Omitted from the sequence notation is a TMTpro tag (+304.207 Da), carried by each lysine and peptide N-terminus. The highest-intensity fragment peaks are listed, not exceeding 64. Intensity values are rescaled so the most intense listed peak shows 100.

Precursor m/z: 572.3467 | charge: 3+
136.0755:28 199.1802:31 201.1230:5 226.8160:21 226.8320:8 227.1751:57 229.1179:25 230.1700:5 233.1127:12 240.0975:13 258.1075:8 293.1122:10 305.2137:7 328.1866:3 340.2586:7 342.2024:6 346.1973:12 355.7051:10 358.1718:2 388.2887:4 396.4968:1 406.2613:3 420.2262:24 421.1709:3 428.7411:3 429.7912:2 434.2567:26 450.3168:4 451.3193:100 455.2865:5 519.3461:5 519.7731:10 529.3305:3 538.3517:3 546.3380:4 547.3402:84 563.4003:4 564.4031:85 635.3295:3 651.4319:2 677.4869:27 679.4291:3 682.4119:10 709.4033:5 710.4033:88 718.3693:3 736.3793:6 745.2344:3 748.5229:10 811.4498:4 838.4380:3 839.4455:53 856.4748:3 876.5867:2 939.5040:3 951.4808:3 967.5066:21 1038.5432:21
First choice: ELYEQALLK (0.99)
Formula: C67[13C]14H133N13[15N]4O22; Bond coverage: 8 of 8; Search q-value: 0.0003; Source protein: Succinylglutamic semialdehyde dehydrogenase (astD, Q6MRF6); Species: Bdellovibrio bacteriovorus; Neutral mass: 1714.018 Da
Assignments: y1 +K (451.3193), y2 +L (564.4031), y3 +L (677.4869), y4 +A (748.5229), y5 +Q (876.5867), b1 +E (434.2567), b2 +L (547.3402), b3 +Y (710.4033), b4 +E (839.4455), b5 +Q (967.5066), b6 +A (1038.5432), b2-H2O (529.3305), a1 (406.2613), a2 (519.3461), a3 (682.4119), a4 (811.4498), a5 (939.5040), internal-LL-CO (199.1802), internal-LL (227.1751), internal-EQ-H2O (240.0975), internal-EQ (258.1075), internal-YE (293.1122), internal-YEQ (421.1709), immonium Y (136.0755), whole tag (305.2137)

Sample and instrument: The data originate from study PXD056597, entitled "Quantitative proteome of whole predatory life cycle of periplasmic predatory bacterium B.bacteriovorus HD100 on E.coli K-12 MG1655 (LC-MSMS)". The sample was taken from Bdellovibrio bacteriovorus HD100. The sample: strain: HD100 and K-12 MG1655; material: cell pellet; genotype: wild type; medium: Ca/HEPES buffer. Protease: trypsin. These spectra were measured on Orbitrap Fusion Lumos.